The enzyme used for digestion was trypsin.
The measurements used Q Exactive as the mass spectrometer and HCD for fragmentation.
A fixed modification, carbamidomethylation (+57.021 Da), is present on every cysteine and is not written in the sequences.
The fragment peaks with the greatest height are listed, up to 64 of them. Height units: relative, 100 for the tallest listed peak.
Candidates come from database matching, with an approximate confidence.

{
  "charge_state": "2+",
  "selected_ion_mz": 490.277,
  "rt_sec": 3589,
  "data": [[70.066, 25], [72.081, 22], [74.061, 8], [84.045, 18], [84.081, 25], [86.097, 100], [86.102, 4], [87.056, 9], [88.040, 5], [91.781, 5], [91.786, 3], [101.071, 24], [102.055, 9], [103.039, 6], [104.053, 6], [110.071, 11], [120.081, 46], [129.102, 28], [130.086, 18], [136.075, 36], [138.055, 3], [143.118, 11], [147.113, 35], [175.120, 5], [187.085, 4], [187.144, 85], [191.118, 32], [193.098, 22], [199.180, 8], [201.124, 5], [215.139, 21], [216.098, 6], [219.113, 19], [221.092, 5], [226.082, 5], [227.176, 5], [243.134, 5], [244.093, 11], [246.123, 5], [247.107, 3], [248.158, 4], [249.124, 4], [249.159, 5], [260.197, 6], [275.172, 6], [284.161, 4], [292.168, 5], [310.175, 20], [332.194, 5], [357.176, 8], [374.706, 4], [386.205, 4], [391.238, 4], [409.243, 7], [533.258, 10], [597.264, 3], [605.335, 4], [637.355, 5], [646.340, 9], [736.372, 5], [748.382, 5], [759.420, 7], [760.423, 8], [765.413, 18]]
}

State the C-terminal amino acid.
K, that is, lysine.

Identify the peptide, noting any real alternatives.
TLQDIVYK (99%)

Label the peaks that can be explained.
72.081 Imm-V
74.061 a1+
84.045 Imm-Q-NH3
84.081 Imm-K-NH3
86.097 Imm-L/I
88.040 Imm-D
101.071 Imm-Q
129.102 y1-H2O+
130.086 y1-NH3+
136.075 Imm-Y
147.113 y1+
187.144 a2+
215.139 b2+
216.098 int(QD-CO)
244.093 int(QD)
310.175 y2+
357.176 int(LQD)
409.243 y3+
637.355 y5+
748.382 y6-NH3+
765.413 y6+

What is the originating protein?
Polycomb complex protein BMI-1 (Bmi1, P25916), residues 74 to 81 (other genes whose proteins hold it: 1).

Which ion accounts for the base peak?
m/z 86.097 = Imm-L/I; the immonium ion of leucine or isoleucine.

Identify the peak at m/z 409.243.
The peak at m/z 409.243 is assigned to y3+, which represents the last 3 residues (VYK), charge 1+.